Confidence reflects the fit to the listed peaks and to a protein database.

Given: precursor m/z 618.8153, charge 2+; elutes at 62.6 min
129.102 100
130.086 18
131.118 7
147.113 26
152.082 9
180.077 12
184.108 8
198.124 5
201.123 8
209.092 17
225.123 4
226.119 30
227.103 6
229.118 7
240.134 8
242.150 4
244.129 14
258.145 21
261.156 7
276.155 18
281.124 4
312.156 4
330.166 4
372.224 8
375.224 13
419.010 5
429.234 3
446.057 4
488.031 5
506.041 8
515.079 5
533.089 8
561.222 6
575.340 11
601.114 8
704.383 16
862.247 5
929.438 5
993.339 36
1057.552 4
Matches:
* (+42.01)-HTLDELNPQK (tentative, 40%)
* KDAEAWFIEK (speculative, 25%)
Assigned peaks, assuming the first:
y(1)-H2O	129.102
y(1)-NH3	130.086
y(1)	147.113
a(1)	152.082
b(1)	180.077
y(2)-NH3	258.145
b(2)	281.124
int TLD-H2O	312.156
int TLD	330.166
y(3)	372.224
y(9)	1057.552

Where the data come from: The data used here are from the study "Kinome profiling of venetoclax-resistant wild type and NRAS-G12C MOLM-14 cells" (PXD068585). Organism of origin: Homo sapiens. The sample: strain: MOLM-14; material: cells; genotype: NRAS G12C; extract: multiplexed kinase inhibitor bead enrichment. The enzyme used for digestion was trypsin. Mass spectrometer Q Exactive HF, fragmentation HCD.